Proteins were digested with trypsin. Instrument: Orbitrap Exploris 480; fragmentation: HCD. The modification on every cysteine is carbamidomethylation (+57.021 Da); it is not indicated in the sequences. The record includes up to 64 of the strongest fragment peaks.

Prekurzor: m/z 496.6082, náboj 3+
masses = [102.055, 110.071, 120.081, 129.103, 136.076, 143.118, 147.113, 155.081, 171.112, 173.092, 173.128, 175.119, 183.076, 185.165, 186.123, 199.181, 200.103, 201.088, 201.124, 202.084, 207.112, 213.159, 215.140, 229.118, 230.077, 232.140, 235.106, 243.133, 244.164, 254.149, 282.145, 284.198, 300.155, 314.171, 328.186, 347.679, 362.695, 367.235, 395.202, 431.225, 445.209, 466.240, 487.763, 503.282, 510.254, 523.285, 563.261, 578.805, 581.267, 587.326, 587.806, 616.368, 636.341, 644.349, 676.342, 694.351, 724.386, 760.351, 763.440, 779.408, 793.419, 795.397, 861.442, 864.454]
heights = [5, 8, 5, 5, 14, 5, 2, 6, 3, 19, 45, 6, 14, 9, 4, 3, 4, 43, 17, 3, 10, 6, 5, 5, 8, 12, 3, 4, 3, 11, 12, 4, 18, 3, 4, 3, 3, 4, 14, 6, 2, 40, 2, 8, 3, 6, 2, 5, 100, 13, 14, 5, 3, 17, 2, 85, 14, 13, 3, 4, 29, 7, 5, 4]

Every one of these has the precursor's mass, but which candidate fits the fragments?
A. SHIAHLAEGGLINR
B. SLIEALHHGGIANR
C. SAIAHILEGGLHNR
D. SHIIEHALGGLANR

The answer is B. How many b and y ions match? 1 for A, 11 for B, 1 for C and 2 for D.

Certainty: confident
Marked peaks: 175.119 -> y1, 587.326 -> y6, 724.386 -> y7, 362.695 -> y7++, 861.442 -> y8, 431.225 -> y8++, 487.763 -> y9++, 523.285 -> y10++, 587.806 -> y11++, 644.349 -> y12++, 201.124 -> b2, 578.805 -> y11-H2O++, 173.128 -> a2, 314.171 -> int. IEA, 102.055 -> E immonium, 110.071 -> H immonium
Probable co-eluting peptide: EAVLDAYGR [z=2] - 201.088 -> b2, 232.140 -> y2, 300.155 -> b3, 395.202 -> y3, 466.240 -> y4, 581.267 -> y5, 694.351 -> y6, 793.419 -> y7, 864.454 -> y8